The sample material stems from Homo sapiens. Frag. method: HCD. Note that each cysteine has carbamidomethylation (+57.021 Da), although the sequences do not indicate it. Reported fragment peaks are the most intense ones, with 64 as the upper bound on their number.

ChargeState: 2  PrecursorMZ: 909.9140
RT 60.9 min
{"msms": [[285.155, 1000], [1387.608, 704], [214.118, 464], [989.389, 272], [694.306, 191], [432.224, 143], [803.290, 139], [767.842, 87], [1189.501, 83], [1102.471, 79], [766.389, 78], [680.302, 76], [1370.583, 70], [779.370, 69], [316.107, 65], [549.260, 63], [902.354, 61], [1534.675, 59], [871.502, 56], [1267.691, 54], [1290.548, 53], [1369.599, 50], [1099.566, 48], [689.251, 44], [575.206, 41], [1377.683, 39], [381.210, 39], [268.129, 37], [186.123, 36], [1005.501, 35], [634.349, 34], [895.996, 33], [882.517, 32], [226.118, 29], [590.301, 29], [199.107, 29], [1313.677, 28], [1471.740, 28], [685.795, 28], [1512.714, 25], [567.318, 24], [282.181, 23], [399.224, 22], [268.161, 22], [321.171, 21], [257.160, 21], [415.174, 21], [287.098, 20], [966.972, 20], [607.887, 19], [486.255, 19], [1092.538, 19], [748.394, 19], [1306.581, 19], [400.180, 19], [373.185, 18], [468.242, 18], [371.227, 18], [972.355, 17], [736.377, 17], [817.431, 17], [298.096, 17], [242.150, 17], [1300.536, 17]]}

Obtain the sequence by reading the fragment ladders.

The precursor is at m/z 909.9140, its charge is 2+, and its neutral mass is 1817.813 Da.

From a start of water plus a proton (19.018), the y ions read from the C-terminal end:
y2 316.107: +297.089 = possibly C(+57.02) + H
y3 415.174: +99.067 = V
y4 575.206: +160.032 = C(+57.02)
y5 689.251: +114.045 = N
y6 803.290: +114.039 = N
y7 902.354: +99.064 = V
y8 989.389: +87.035 = S
y9 1102.471: +113.082 = L/I
y10 1189.501: +87.030 = S
y11 1290.548: +101.047 = T
y12 1387.608: +97.060 = P
y13 1534.675: +147.067 = F
Remainder from the last y ion to MH+: 284.15 = possibly F + H, or Q + R

Reading from the N-terminal end, the b series starts at a proton (1.007):
b2 214.118: +213.111 = possibly G + R, or N + V
b3 285.155: +71.037 = A
b4 432.224: +147.069 = F

Combined: [213.111 Da]AFPTSLSVNNCV[297.089 Da]. These steps give only the mass of each gap. Any L could be I.

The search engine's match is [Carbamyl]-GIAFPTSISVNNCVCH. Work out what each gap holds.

213.111 Da is [Carbamyl]-GI, whose residues add up to 213.111.
297.089 Da is C[Carbamidomethyl]H, whose residues add up to 297.090.
The whole peptide comes to 1817.819 Da, against 1817.813 measured.

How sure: high
Annotation:
m/z 186.123: a2
m/z 199.107: internal PT
m/z 214.118: b2
m/z 257.160: a3
m/z 285.155: b3
m/z 298.096: y2-H2O
m/z 316.107: y2
m/z 399.224: internal PTSI
m/z 415.174: y3
m/z 432.224: b4
m/z 486.255: internal PTSIS
m/z 575.206: y4
m/z 685.795: y12-NH3++
m/z 689.251: y5
m/z 694.306: y12++
m/z 767.842: y13++
m/z 803.290: y6
m/z 902.354: y7
m/z 972.355: y8-NH3
m/z 989.389: y8
m/z 1102.471: y9
m/z 1189.501: y10
m/z 1290.548: y11
m/z 1369.599: y12-H2O
m/z 1370.583: y12-NH3
m/z 1387.608: y12
m/z 1534.675: y13